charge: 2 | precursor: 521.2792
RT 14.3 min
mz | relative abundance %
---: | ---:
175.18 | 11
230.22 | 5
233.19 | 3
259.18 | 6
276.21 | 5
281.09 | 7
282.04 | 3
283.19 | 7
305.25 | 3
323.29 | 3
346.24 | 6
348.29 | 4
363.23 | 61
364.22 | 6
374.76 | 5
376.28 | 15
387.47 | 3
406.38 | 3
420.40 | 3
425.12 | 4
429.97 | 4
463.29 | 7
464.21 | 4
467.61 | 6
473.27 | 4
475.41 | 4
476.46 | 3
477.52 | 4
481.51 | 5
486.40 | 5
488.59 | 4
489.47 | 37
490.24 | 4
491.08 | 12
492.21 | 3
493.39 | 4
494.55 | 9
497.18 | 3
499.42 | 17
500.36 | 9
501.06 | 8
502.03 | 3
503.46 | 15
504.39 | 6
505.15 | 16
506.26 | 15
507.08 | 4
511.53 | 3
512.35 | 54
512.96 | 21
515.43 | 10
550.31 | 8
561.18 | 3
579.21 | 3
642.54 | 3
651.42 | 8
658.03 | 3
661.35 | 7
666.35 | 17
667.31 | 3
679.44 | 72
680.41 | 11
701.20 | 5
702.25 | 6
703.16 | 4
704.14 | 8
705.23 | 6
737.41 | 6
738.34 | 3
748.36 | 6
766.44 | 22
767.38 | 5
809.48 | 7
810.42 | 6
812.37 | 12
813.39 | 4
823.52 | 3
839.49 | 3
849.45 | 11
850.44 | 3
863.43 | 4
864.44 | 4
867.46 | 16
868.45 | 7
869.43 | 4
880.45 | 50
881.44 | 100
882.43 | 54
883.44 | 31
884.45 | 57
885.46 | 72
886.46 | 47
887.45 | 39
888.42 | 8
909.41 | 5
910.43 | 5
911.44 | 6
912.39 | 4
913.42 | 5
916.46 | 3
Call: [TMTpro]-ASSESTR, 98%
PTMs: a TMTpro tag on the N-terminus
Monoisotopic mass: 1040.5423 Da
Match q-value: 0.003
Organism: Rattus norvegicus
Neutral mass: 1040.544 Da
Order not fixed by the main ion series: none
What each peak is: y1 = 175.18, y2-NH3 = 259.18, y2 = 276.21, y3-NH3 = 346.24, a1 = 348.29, y3 = 363.23, y3 isotope = 364.22, b1 = 376.28, b2 = 463.29, parent-H2O 2+ = 512.35, b3 = 550.31, b4-H2O = 661.35, y6 = 666.35, y6 isotope = 667.31, b4 = 679.44, b4 isotope = 680.41, b5 = 766.44, b5 isotope = 767.38, b6-H2O = 849.45, b6-H2O isotope = 850.44, b6 = 867.46, b6 isotope = 868.45

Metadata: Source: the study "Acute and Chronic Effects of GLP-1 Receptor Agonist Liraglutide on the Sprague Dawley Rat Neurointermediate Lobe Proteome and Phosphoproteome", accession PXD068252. The sample originates from Rattus norvegicus. Trypsin digestion, TMTpro 16-plex labelling, high pH reversed-phase fractionation (20 fractions), optional TiO2/FeNTA phosphopeptide enrichment, nano-LC-MS/MS on Orbitrap Fusion Lumos. Conditions of this sample: material: neurointermediate lobe of pituitary; strain: Sprague Dawley; fraction: 12. Proteolysis was carried out with trypsin. MS/MS on Orbitrap Fusion Lumos, fragmentation by CID. Fragment masses are of low resolution, good to about 0.5 m/z.